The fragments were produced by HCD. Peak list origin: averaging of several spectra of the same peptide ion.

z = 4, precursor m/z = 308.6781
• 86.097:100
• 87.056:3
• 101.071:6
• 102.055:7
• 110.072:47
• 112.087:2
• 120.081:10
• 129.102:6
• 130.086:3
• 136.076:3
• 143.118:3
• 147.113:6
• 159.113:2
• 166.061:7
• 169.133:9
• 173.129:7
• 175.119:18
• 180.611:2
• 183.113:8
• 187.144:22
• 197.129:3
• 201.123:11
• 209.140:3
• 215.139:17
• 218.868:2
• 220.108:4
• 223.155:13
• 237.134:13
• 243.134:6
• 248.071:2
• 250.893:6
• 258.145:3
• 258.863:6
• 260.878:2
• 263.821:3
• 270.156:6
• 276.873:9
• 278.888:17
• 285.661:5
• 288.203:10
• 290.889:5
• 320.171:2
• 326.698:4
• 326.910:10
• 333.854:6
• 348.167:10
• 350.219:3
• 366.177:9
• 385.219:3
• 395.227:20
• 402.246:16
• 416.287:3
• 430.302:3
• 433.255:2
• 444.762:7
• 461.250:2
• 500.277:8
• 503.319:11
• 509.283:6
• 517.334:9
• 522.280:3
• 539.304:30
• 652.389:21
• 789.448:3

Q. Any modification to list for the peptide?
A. No, none to report.

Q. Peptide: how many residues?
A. Peptide length = 10 residues.

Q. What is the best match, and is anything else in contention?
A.
1. TLEVHIHNLR: 99%

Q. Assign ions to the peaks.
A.
  175.119 y(1)
  288.203 y(2)
  402.246 y(3)
  539.304 y(4)
  270.156 y(4)++
  652.389 y(5)
  326.698 y(5)++
  789.448 y(6)
  395.227 y(6)++
  263.821 y(6)+++
  444.762 y(7)++
  509.283 y(8)++
  215.139 b(2)
  385.219 y(3)-NH3
  522.280 y(4)-NH3
  500.277 y(8)-H2O++
  197.129 b(2)-H2O
  187.144 a(2)
  209.140 int VH-CO
  237.134 int VH
  243.134 int LE
  348.167 int EVH-H2O
  350.219 int VHI
  366.177 int EVH
  86.097 imm. L/I
  87.056 imm. N
  102.055 imm. E
  110.072 imm. H
  112.087 imm. R-NH3

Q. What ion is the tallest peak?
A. Ion: imm. L/I. m/z: 86.097. Corresponds to the immonium ion of leucine or isoleucine.

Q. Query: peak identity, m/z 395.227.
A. m/z: 395.227 | Ion: y(6)++ | Description: the last 6 residues (HIHNLR), charge 2+

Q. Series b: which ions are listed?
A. b2.